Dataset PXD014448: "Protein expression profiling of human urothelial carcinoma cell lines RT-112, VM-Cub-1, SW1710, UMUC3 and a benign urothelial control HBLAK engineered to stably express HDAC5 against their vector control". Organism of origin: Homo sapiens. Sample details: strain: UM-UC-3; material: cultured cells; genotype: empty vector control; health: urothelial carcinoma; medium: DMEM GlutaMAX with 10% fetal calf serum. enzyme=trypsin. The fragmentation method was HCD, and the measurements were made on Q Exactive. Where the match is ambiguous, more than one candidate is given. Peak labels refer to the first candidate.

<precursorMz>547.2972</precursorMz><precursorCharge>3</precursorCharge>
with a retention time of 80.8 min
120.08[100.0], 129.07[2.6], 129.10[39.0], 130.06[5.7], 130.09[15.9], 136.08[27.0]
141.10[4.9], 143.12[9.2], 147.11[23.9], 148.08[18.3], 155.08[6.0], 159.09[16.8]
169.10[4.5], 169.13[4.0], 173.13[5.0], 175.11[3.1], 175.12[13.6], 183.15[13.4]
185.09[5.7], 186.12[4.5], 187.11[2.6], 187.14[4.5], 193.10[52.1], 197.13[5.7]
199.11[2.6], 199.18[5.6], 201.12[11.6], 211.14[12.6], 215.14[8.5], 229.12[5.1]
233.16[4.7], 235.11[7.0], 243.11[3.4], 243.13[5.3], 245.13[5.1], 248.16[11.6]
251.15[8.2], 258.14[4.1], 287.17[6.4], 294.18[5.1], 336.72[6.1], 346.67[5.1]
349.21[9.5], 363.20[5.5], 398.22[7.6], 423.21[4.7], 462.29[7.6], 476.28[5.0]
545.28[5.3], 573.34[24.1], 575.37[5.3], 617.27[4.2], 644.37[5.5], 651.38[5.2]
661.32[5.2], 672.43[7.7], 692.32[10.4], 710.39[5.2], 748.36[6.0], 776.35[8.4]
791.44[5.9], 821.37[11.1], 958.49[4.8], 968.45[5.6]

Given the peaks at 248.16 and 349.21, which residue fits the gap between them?
A gap of 101.05 fits threonine (T), residue mass 101.05.

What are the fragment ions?
147.11 (y1+ +K) | 248.16 (y2+ +T) | 349.21 (y3+ +T) | 175.11 (y3++) | 462.29 (y4+ +L) | 575.37 (y5+ +L) | 672.43 (y6+ +P) | 336.72 (y6++) | 710.39 (y12++) | 346.67 (b5++) | 821.37 (b6+ +E) | 968.45 (b7+ +F) | 129.10 (y1-H2O+) | 130.09 (y1-NH3+) | 193.10 (a1+) | 173.13 (SL-CO internal) | 183.15 (PL-CO internal) | 187.14 (LT-CO internal) | 197.13 (LT-H2O internal) | 201.12 (SL internal) | 211.14 (PL internal) | 215.14 (LT internal) | 245.13 (FP internal) | 120.08 (imm(F)) | 136.08 (imm(Y))

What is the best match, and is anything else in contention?
(cam)-YSLRDEFPLLTTK, probability 85%

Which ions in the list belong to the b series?
b5, b6 and b7.

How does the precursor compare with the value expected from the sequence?
We calculate m/z 547.2945, so the error is +4.9 ppm.

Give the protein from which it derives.
Thymidylate synthase (TYMS, P04818), residues 65 to 77.

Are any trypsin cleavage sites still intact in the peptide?
The sequence shows 1: after R4.